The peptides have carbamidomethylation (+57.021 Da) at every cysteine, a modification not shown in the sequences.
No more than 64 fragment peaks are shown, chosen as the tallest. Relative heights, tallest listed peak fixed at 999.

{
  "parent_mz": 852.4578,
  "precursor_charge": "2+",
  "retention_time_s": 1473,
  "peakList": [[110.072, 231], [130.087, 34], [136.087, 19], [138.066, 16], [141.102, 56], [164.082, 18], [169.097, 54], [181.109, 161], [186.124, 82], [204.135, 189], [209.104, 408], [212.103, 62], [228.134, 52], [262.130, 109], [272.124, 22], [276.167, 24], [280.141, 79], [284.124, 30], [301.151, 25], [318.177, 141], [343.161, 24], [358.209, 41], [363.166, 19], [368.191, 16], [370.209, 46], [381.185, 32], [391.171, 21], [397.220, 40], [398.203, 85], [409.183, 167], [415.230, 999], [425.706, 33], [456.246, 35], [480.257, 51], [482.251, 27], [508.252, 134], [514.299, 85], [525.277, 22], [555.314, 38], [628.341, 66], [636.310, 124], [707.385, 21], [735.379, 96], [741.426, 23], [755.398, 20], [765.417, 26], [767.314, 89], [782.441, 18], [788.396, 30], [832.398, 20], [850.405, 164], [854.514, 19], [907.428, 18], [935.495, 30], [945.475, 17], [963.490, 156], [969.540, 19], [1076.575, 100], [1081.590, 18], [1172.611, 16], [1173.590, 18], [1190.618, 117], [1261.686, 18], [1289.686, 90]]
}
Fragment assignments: -
Assignment: unknown

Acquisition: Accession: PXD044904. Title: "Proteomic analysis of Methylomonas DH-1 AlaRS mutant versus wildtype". This one is from Methylomonas sp. Experimental condition: strain: DH-1; material: cells; medium: nitrate mineral salts medium with 20% methane. Proteolytic enzyme: trypsin. Note that the data were acquired on Q Exactive Plus with HCD fragmentation.